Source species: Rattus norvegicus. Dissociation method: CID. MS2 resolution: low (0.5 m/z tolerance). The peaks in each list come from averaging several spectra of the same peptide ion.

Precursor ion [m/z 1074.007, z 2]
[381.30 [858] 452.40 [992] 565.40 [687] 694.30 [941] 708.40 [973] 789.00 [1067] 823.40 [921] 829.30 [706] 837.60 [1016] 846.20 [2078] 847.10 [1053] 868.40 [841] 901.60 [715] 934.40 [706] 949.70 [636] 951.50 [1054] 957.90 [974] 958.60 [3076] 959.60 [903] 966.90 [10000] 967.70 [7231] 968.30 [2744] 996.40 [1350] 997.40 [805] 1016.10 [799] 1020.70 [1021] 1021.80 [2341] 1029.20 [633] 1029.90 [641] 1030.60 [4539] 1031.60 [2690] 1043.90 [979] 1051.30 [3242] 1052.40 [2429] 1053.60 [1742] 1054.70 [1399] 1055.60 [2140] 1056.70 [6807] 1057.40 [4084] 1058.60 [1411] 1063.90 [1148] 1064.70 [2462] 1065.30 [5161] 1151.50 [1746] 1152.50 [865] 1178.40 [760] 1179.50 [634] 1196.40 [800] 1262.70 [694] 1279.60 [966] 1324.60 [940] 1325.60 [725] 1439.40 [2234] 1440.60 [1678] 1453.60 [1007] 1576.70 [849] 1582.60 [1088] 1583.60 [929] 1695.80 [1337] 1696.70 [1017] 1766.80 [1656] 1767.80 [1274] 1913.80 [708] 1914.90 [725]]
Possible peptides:
1. VDLENHC(+57.02)QSLQEELAFSK (0.99)
Modified residues: carbamidomethylation on C7
Elemental formula: C91H143N25O33S
Theoretical neutral mass: 2146.0001 Da
Intensity explained: 48%
Residues the ladder does not order: V1-D2, L3-E4, S17-K18
Fragment ions:
966.90 → y_16 2+
1065.30 → prec-H2O 2+
968.30 → a_8
1064.70 → y_9
846.20 → y_14 2+
1151.50 → y_10
1766.80 → b_15
996.40 → b_8
1695.80 → b_14
1767.80 → b_15 isotope
1582.60 → b_13
789.00 → y_13 2+
951.50 → y_8
1696.70 → b_14 isotope
1453.60 → b_12
452.40 → y_4
957.90 → y_16-H2O 2+ or b_16 2+
708.40 → b_6
1279.60 → y_11
694.30 → y_6
1324.60 → b_11
1583.60 → b_13 isotope
823.40 → y_7
1152.50 → y_10 isotope
381.30 → y_3
1576.70 → y_13
868.40 → b_7
997.40 → b_8 isotope
1196.40 → b_10
1178.40 → b_10-H2O
1325.60 → b_11 isotope
901.60 → y_15-H2O 2+
1913.80 → b_16
934.40 → y_8-NH3
1262.70 → y_11-NH3
565.40 → y_5